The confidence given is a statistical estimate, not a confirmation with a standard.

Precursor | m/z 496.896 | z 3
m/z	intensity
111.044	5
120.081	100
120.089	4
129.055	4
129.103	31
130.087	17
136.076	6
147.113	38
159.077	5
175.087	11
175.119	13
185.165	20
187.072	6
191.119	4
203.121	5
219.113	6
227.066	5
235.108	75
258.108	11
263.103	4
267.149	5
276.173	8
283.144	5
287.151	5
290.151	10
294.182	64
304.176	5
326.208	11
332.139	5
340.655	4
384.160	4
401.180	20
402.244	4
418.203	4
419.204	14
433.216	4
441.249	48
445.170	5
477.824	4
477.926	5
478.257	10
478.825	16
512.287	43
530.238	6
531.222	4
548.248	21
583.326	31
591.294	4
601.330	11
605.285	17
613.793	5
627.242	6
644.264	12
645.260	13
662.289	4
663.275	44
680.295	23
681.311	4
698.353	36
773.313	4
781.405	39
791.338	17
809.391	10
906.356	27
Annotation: 120.081 = immonium F; 235.108 = a2; 294.182 = y2; 441.249 = y3; 663.275 = b5; 512.287 = y4; 147.113 = y1; 698.353 = y6; 129.103 = y1-H2O; 583.326 = y5; 906.356 = b7; 548.248 = b4; 401.180 = int(RED); 791.338 = b6; 130.087 = y1-NH3; 605.285 = y10-NH3 2+; 419.204 = b3; 645.260 = b5-H2O; 258.108 = int(DAA); 809.391 = y7-NH3; 290.151 = int(AAF); 276.173 = y2-H2O; 187.072 = int(DA); 530.238 = b4-H2O; 219.113 = int(AF); 159.077 = int(DA-CO); 445.170 = b7-NH3 2+; 332.139 = b5 2+; 613.793 = y10 2+; 304.176 = int(FR); 191.119 = int(AF-CO); 263.103 = b2; 531.222 = b4-NH3
Call: DFREDQDAAFFK
Probability correct: 99%
Alternatives: none
Modifications: none; Formula: C67H93N17O22; Monoisotopic mass: 1487.6681 Da; Intensity explained: 74%; Source protein: Interferon regulatory factor 9 (IRF9, Q00978); Species: Homo sapiens; Measured neutral mass: 1487.666 Da

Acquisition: Origin (species): Homo sapiens. Fragmentation mode: HCD.